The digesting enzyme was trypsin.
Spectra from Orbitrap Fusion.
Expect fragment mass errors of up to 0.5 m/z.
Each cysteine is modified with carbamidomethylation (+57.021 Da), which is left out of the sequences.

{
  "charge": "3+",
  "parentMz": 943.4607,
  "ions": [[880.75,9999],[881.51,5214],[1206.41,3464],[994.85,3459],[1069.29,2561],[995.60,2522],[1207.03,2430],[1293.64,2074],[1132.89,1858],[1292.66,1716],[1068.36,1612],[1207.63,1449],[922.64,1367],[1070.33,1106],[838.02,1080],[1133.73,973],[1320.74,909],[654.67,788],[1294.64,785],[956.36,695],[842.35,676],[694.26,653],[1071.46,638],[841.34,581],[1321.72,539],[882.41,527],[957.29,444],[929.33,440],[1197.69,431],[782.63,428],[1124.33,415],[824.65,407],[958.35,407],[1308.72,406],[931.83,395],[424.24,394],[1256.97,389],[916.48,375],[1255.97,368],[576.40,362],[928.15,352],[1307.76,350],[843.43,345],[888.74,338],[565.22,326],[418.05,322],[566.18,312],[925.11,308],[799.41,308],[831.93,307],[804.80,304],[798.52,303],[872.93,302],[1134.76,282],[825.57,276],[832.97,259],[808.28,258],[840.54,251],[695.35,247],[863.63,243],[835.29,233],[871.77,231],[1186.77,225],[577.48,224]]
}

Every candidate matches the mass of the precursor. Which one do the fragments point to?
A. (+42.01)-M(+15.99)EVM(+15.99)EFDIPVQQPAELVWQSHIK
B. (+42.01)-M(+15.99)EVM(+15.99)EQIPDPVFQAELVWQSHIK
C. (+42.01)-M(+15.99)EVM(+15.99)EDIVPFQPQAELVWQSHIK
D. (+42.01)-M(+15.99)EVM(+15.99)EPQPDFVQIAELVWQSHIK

Candidate A.

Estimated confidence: 99%
Peak assignments: 798.52 is y6, 1307.76 is y11, 782.63 is y13(2+), 994.85 is y17(2+), 1068.36 is y18(2+), 1132.89 is y19(2+), 1206.41 is y20(2+), 418.05 is b3, 565.22 is b4, 694.26 is b5, 841.34 is b6, 956.36 is b7, 1069.29 is b8, 880.75 is y15(2+) or y22(3+), 695.35 is b5 iso1, 957.29 is b7 iso1, 1070.33 is b8 iso1